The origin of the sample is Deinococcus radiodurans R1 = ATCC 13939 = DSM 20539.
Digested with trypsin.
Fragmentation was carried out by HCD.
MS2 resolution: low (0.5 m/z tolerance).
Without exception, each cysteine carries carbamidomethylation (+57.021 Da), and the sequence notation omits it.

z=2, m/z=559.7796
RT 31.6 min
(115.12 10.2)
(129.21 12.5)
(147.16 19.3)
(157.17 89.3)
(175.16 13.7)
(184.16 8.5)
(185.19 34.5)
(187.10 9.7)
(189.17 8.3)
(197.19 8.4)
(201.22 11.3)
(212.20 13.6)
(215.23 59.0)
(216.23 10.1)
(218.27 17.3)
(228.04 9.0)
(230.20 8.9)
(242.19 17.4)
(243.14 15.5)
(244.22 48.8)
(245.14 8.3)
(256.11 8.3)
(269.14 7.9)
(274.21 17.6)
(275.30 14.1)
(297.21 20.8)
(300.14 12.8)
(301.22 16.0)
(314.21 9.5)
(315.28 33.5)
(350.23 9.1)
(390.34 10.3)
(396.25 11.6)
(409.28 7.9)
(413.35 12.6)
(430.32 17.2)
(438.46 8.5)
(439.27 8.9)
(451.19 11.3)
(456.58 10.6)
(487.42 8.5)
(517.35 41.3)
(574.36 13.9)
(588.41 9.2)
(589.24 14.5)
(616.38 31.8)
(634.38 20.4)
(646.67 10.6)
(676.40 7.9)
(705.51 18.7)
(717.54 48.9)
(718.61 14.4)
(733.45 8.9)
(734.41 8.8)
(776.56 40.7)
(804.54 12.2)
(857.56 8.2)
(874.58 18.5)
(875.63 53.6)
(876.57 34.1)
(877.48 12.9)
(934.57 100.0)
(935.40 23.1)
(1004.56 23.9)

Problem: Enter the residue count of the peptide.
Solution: It contains 11 residues.

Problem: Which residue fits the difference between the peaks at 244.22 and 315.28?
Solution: The spacing comes out at 71.06. That corresponds to alanine (A), residue mass 71.04.

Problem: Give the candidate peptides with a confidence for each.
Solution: ALGCTVSDAPK
P(correct): 0.99

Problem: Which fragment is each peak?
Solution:
147.16 → y1
244.22 → y2
315.28 → y3
430.32 → y4
517.35 → y5
616.38 → y6
717.54 → y7
877.48 → y8
439.27 → y8++
934.57 → y9
185.19 → b2
242.19 → b3
804.54 → b8
129.21 → y1-H2O
297.21 → y3-H2O
157.17 → a2
574.36 → a6
718.61 → y7 isotope
935.40 → y9 isotope

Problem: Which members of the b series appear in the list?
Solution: b2, b3 and b8.

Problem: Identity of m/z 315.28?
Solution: m/z 315.28 = y3; the last 3 residues (APK), charge 1+.

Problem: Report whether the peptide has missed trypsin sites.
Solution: Missed cleavages: none.

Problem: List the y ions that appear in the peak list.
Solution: y1, y2, y3, y4, y5, y6, y7, y8 and y9.